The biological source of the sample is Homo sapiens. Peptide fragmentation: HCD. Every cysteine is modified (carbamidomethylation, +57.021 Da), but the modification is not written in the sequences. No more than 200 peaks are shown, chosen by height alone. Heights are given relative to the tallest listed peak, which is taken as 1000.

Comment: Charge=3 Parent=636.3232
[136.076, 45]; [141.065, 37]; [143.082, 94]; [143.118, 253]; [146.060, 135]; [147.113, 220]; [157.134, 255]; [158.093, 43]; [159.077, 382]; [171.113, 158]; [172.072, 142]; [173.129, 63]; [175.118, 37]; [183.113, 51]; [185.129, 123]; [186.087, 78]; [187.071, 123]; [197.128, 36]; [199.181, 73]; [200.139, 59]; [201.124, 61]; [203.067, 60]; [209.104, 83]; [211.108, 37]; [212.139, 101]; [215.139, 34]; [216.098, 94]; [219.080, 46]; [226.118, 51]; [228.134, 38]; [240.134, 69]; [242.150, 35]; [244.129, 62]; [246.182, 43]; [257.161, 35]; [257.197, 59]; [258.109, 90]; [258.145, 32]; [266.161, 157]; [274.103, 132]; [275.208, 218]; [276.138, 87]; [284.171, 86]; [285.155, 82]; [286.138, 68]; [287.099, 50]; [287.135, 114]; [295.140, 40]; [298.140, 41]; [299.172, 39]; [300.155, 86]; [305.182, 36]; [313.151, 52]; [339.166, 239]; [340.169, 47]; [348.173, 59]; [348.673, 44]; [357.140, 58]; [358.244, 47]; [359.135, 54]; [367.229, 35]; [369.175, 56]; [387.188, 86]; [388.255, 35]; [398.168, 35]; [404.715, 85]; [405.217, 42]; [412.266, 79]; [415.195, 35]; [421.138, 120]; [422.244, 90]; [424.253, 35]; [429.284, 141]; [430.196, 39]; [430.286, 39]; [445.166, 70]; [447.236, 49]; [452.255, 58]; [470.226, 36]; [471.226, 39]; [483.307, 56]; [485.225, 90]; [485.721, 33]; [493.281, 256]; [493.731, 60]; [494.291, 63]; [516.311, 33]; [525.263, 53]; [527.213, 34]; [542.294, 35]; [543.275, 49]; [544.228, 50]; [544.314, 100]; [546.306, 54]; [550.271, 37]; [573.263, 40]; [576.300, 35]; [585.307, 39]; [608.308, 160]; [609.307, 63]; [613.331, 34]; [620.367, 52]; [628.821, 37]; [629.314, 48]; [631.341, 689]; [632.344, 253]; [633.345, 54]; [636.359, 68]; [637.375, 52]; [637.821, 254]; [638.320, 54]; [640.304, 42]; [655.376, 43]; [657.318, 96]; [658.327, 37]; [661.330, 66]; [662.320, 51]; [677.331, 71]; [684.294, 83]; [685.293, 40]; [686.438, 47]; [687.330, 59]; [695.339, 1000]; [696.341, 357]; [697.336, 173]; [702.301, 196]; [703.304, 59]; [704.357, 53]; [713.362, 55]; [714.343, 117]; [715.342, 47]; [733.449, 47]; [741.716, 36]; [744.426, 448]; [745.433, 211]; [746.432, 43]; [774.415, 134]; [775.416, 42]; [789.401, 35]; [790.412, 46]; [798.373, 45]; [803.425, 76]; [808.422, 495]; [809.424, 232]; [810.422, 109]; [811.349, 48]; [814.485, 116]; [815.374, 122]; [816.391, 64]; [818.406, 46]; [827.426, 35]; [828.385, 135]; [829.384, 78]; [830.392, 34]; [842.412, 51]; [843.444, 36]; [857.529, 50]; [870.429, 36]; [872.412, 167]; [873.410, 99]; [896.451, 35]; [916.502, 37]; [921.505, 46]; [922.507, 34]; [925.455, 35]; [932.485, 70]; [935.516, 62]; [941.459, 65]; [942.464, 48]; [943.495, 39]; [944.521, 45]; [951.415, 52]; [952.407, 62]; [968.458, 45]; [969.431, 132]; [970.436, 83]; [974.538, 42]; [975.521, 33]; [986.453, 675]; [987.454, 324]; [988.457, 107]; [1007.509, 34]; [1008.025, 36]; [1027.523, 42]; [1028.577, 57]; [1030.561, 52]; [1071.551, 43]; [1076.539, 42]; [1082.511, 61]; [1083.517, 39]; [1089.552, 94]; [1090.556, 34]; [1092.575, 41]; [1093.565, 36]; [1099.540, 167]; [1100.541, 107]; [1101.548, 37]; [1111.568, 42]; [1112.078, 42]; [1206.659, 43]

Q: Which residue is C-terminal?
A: Lysine (K)

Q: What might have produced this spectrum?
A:
1) SANGDKEIGNIISDAM[Oxidation]KK (confidence 99%)

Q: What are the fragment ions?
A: y6 (695.339); y6-64 (631.341); b10 (986.453); y7 (808.422); y7-64 (744.426); b2 (159.077); y6 iso1 (696.341); b10 iso1 (987.454); y4 (493.281); y6-64 iso1 (632.344); int IG-28 (143.118); y6-18^2+ (339.166); y7 iso1 (809.424); y1 (147.113); y2 (275.208); y7-64 iso1 (745.433); b7 (702.301); b9 (872.412); b11 (1099.540); y5 (608.308); int IG (171.113); int NG (172.072); y4-64 (429.284); b10-17 (969.431); int SDA (274.103); int DA (187.071); int SDAM[Oxidation] (421.138); b6^2+ (287.135); y7 iso2 (810.422); b11 iso1 (1100.541); b10 iso2 (988.457); b9 iso1 (873.410); y3 (422.244); int M[Oxidation]K (276.138); int ISDA (387.188); int EIG (300.155); y7^2+ (404.715); b7-18 (684.294); b10-17 iso1 (970.436); int IGN (285.155); int AN (186.087); y6-18 (677.331); b5 (445.166); int KE-18 (240.134); y5 iso1 (609.307); int IS-28 (173.129); int DK (244.129); b11-17 (1082.511); int IS (201.124); int SD (203.067); b10^2+ (493.731); int NI-28 (200.139); b7 iso1 (703.304); y2-18 (257.197); y6^2+ (348.173); y8-18^2+ (452.255); y10-64 (1028.577); y6-64 iso2 (633.345); int IS-18 (183.113); int NGD (287.099); y3-64 (358.244); y7-18 (790.412); int AM[Oxidation] (219.080); y8 (921.505); y6^2+ iso1 (348.673); int AN-28 (158.093); y7-64 iso2 (746.432); y7^2+ iso1 (405.217); y10 (1092.575); b7-18 iso1 (685.293); b6 (573.263); y4-64 iso1 (430.286); int GDKE (430.196); b11-17 iso1 (1083.517); int NI (228.134); b11^2+ (550.271); b11 iso2 (1101.548); b2-18 (141.065); int NGDK (415.195); y8 iso1 (922.507); int KE (258.145)

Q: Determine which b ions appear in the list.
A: b2, b5, b6, b7, b9, b10 and b11.

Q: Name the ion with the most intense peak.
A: The annotation at m/z 695.339 is y6, which stands for the last 6 residues (SDAMKK), charge 1+.

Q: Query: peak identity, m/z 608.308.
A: m/z 608.308 is identified as y5, representing the last 5 residues (DAMKK), charge 1+.